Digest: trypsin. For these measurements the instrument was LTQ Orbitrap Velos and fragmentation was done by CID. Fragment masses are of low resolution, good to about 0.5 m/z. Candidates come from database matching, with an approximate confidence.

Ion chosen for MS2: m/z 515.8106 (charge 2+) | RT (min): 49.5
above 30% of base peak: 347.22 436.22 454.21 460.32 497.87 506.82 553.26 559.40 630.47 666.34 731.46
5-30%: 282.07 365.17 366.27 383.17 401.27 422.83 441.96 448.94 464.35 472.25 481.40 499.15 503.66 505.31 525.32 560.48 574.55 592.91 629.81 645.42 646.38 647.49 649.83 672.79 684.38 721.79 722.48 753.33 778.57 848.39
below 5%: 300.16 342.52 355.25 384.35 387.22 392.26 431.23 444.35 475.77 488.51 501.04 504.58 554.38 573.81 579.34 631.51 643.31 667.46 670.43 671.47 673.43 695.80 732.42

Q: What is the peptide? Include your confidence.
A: EGLTAVISLK
Est. probability: 99%

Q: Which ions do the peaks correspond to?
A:
347.22  y3
460.32  y4
559.40  y5
630.47  y6
731.46  y7
422.83  y8 2+
300.16  b3
401.27  b4
472.25  b5
684.38  b7
282.07  b3-H2O
383.17  b4-H2O
454.21  b5-H2O
553.26  b6-H2O
666.34  b7-H2O
753.33  b8-H2O
506.82  p-H2O 2+
384.35  b4-H2O M+1
554.38  b6-H2O M+1
560.48  y5 M+1
631.51  y6 M+1
667.46  b7-H2O M+1
732.42  y7 M+1

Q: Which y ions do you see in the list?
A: y3, y4, y5, y6, y7 and y8.